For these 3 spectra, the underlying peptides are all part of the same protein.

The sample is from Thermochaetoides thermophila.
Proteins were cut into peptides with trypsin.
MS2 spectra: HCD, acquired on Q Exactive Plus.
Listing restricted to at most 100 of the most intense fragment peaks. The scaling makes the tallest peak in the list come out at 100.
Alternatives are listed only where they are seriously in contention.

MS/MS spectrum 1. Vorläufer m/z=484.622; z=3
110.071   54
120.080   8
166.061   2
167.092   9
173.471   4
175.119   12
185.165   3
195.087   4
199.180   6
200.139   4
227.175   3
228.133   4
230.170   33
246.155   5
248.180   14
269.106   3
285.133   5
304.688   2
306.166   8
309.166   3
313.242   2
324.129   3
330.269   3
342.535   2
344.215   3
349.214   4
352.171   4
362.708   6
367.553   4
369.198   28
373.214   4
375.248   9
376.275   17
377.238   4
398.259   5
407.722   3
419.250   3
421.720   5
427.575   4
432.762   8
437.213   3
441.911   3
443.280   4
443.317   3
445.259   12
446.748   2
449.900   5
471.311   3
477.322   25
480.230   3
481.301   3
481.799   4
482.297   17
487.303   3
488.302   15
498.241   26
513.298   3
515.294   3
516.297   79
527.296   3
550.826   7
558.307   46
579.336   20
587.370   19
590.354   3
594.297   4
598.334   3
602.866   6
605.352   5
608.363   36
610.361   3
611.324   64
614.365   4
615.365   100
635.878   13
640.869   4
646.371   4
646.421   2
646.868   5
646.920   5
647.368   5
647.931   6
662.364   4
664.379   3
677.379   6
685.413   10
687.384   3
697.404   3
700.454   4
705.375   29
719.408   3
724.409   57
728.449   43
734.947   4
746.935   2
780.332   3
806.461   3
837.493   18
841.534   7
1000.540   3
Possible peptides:
1. (+229.16)-TGGAVIILEH(+57.02)R [highly likely]
Annotated peaks: 110.071 (imm H), 175.119 (y1), 199.180 (II-28 internal), 227.175 (II internal), 228.133 (GAV internal), 230.170 (tag ion), 306.166 (y4(2+)), 324.129 (EH(+57.02) internal), 352.171 (y2-17), 362.708 (y5(2+)), 369.198 (y2), 419.250 (y6(2+)), 437.213 (LEH(+57.02) internal), 445.259 (b3), 480.230 (y3-18), 488.302 (a4), 498.241 (y3), 516.297 (b4), 587.370 (a5), 594.297 (y4-17), 611.324 (y4), 615.365 (b5), 700.454 (a6), 724.409 (y5), 728.449 (b6), 837.493 (y6), 841.534 (b7)

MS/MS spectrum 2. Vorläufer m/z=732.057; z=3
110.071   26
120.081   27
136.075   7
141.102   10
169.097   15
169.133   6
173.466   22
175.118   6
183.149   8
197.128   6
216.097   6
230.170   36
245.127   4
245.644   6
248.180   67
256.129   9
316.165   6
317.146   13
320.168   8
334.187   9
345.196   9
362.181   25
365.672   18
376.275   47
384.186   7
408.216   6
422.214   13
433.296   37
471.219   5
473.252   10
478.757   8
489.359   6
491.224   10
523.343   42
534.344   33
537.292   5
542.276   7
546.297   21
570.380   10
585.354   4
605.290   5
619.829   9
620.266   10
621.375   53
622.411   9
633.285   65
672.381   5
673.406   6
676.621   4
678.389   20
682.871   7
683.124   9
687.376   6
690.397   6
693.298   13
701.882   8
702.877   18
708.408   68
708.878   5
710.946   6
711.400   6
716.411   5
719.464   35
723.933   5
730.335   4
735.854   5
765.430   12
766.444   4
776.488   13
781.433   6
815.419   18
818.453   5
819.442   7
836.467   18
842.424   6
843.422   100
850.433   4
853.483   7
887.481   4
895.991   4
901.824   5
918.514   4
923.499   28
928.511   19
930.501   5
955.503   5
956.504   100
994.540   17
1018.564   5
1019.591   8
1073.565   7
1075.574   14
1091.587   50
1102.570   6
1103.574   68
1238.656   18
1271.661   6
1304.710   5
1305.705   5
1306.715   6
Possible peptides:
1. (+229.16)-N(+0.98)QC(+57.02)PLIFPASQSSTGK(+229.16) [highly likely]
Annotated peaks: 120.081 (imm F), 141.102 (PA-28 internal), 169.097 (PA internal), 216.097 (SQ internal), 230.170 (tag ion), 245.127 (FP internal), 256.129 (PAS internal), 316.165 (FPA internal), 345.196 (b1), 376.275 (y1), 384.186 (PASQ internal), 433.296 (y2), 471.219 (PASQS internal), 473.252 (b2), 534.344 (y3), 537.292 (y9-18(2+)), 546.297 (y9(2+)), 605.290 (a3), 619.829 (y10(2+)), 621.375 (y4), 633.285 (b3), 690.397 (y5-18), 708.408 (y5), 730.335 (b4), 818.453 (y6-18), 819.442 (y6-17), 836.467 (y6), 843.422 (b5), 923.499 (y7), 928.511 (a6), 956.504 (b6), 994.540 (y8), 1075.574 (a7), 1091.587 (y9), 1103.574 (b7), 1238.656 (y10), 1271.661 (b9)

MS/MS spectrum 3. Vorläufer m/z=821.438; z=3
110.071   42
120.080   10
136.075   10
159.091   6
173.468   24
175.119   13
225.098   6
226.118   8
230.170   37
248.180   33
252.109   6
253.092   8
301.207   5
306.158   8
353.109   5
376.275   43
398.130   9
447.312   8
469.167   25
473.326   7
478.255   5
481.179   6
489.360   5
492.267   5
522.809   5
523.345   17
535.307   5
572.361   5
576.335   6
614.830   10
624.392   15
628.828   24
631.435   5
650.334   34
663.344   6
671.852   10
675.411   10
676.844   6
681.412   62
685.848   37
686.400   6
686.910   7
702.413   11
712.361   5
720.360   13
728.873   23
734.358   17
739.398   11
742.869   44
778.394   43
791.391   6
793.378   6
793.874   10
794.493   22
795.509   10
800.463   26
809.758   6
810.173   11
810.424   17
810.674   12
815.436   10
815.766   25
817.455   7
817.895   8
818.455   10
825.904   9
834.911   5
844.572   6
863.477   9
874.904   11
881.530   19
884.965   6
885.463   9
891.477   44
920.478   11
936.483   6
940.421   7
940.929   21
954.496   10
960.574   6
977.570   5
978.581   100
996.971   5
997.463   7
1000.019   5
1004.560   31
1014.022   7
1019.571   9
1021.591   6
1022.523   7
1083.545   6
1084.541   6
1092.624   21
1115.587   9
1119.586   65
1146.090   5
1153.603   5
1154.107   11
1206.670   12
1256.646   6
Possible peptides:
1. (+229.16)-GTFDQLIDHNNPSLGTFK(+229.16) [almost certain]
Annotated peaks: 110.071 (imm H), 120.080 (imm F), 225.098 (DH-28 internal), 230.170 (tag ion), 252.109 (HN internal), 253.092 (DH internal), 376.275 (y1), 481.179 (DHNN internal), 523.345 (y2), 535.307 (b3), 624.392 (y3), 628.828 (b9(2+)), 650.334 (b4), 676.844 (b10-18(2+)), 681.412 (y4), 685.848 (b10(2+)), 734.358 (b11-17(2+)), 742.869 (b11(2+)), 778.394 (b5), 791.391 (b12(2+)), 794.493 (y5), 815.436 (p-18(3+)), 815.766 (p-17(3+)), 825.904 (b13-18(2+)), 834.911 (b13(2+)), 863.477 (a6), 881.530 (y6), 891.477 (b6), 960.574 (y7-18), 978.581 (y7), 1004.560 (b7), 1092.624 (y8), 1119.586 (b8), 1206.670 (y9), 1256.646 (b9)

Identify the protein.
Serine-type peptidase-like protein (CTHT_0045610, G0S9E9, Chaetomium thermophilum).

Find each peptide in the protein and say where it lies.
GTFDQLIDHNNPSLGTFK (52-69), TGGAVIILEHR (117-127), NQCPLIFPASQSSTGK (421-436).

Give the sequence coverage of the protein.
Coverage: 45 of 551 residues, 8%.